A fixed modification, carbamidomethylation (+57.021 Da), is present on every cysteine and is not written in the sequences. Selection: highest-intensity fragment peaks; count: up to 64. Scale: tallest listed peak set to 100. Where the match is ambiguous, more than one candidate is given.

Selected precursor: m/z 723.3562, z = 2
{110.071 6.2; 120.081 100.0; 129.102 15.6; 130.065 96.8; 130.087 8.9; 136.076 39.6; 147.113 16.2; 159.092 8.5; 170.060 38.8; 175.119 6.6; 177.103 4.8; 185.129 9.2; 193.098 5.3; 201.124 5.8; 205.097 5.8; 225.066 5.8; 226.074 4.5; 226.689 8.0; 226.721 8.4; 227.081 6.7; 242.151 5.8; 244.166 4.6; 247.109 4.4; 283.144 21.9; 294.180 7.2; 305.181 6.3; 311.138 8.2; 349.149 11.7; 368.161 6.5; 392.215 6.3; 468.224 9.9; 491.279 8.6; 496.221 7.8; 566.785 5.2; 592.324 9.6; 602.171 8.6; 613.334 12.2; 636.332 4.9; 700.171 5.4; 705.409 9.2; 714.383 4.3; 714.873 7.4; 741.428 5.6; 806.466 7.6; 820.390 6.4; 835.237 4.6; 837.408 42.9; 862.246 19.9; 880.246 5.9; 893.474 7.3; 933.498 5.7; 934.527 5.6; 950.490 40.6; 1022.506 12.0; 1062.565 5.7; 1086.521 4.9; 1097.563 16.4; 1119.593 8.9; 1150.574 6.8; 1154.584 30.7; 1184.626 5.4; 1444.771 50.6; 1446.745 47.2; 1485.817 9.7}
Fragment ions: 147.113 -> y1 | 294.180 -> y2 | 636.332 -> y5 | 837.408 -> y7 | 950.490 -> y8 | 1097.563 -> y9 | 1154.584 -> y10 | 349.149 -> b4 | 496.221 -> b5 | 129.102 -> y1-H2O | 130.087 -> y1-NH3 | 820.390 -> y7-NH3 | 468.224 -> a5 | 120.081 -> imm. F
Sequence: SGFGFINSENVFK - very high
Theoretical neutral mass: 1444.6987 Da
Precursor mass error: -0.6 ppm
Cleavages seen: 7 of 12
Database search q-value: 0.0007
Precursor neutral mass: 1444.698 Da
Cleavage: one end was not made by the enzyme
Order not fixed by the main ion series: S1-F3, N7-S8, E9-V11

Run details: The specimen is from Homo sapiens. Experimental condition: material: cell lysate immunoprecipitate; genotype: USP20-Flag overexpression; treatment: control IgG pull-down. Digestion of the proteins employed trypsin. What were the spectra measured on? Orbitrap Exploris 480. Where isotope peaks gave a fragment's charge, it was converted to its singly charged m/z.